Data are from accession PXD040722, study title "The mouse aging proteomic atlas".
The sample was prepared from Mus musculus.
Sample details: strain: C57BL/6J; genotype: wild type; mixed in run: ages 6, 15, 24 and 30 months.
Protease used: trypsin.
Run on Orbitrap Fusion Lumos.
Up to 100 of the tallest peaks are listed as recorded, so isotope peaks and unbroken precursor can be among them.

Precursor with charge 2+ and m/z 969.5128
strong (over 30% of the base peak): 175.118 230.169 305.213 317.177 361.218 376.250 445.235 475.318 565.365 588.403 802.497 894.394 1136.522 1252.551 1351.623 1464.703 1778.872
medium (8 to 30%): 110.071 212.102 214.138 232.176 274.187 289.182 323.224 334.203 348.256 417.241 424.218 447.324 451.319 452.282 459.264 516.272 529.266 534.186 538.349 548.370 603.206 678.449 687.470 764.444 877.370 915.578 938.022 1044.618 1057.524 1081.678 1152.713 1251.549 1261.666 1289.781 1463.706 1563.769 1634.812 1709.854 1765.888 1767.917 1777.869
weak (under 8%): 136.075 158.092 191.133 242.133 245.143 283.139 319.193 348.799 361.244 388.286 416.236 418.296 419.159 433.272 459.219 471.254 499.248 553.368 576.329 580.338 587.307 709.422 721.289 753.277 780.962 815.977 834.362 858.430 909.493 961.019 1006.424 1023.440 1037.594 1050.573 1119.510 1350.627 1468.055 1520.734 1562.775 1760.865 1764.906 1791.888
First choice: (tmtpro)-AVLVDLEPGTM(diox)DSVR (good)
Mods: a TMTpro tag on the N-terminus and dioxidation on M11
Molecular formula: C76[13C]7H141N19[15N]2O29S
Precursor error: +0.5 ppm
Matched intensity: 44%
Bonds covered: 10 of 14
Precursor neutral mass: 1937.011 Da
Peak annotations: 158.092: y1-NH3, 175.118: y1, 274.187: y2, 305.213: intact tag, 348.256: a1, 361.218: y3, 376.250: b1, 419.159: internal-PGTM(diox), 447.324: a2, 459.219: y4-NH3, 475.318: b2, 534.186: internal-PGTM(diox)D, 588.403: b3, 687.470: b4, 802.497: b5, 877.370: y8-NH3, 894.394: y8, 915.578: b6, 1023.440: y9, 1044.618: b7, 1136.522: y10, 1251.549: y11, 1350.627: y12, 1463.706: y13, 1562.775: y14